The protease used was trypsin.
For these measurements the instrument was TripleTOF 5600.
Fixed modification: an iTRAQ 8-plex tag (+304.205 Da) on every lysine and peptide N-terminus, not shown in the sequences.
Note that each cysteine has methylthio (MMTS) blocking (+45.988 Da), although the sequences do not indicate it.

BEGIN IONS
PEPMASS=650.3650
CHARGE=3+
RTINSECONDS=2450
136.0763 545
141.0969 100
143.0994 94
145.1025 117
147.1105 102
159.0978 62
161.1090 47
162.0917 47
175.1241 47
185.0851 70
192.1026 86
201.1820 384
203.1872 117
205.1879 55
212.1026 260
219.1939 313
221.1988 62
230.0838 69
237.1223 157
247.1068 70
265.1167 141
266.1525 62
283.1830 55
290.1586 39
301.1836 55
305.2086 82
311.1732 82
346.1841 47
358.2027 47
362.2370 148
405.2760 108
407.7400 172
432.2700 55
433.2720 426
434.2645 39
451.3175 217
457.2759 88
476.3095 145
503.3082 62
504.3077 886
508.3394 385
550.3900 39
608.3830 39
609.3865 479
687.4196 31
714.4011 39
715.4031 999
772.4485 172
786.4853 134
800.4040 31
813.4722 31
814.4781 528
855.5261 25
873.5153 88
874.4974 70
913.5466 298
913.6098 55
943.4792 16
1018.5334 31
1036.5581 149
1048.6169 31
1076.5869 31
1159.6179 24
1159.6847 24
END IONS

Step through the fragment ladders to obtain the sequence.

At charge 3+, a precursor m/z of 650.3650 gives a neutral mass of 1948.073 Da.

The y series goes from the C-terminus, and its starting value is water plus a proton (19.018):
y1 451.3175: +432.2997 = K(+304.21)
y2 508.3394: +57.0219 = G
y3 609.3865: +101.0471 = T
y4 772.4485: +163.0620 = Y
y6 1036.5581: +264.1096 = a gap that may be T + Y (this step gives no order)
From the last y ion to the whole peptide (MH+): 912.52 = a stretch of undetermined residues

Reading the b ions from the N-terminus, with a proton (1.007) as the start:
b1 362.2370: +361.2297 = G with the terminal +304.21
b2 433.2720: +71.0350 = A
b3 504.3077: +71.0357 = A
b5 715.4031: +211.0954 = a gap that may be N + P (this step gives no order)
b6 814.4781: +99.0750 = V
b7 913.5466: +99.0685 = V

So far the sequence reads GAA[211.0954]VV[264.1096]YTGK, with masses in place of the unread parts.

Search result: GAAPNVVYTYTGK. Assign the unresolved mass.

211.0954: PN, 211.096 by calculation
264.1096: YT, 264.111 by calculation
Whole peptide: calculated 1948.088 Da, measured 1948.073.

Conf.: 90%
Peak identities:
- imm(Y), 136.0763
- internal PN, 212.1026
- internal YT-CO, 237.1223
- internal YT-H2O, 247.1068
- internal YT, 265.1167
- internal PNV, 311.1732
- b(1), 362.2370
- a(2), 405.2760
- b(2), 433.2720
- y(1), 451.3175
- a(3), 476.3095
- b(3), 504.3077
- y(2), 508.3394
- y(3), 609.3865
- y(10)-H2O²⁺, 714.4011
- b(5), 715.4031
- y(4), 772.4485
- b(6), 814.4781
- b(7), 913.5466
- y(6), 1036.5581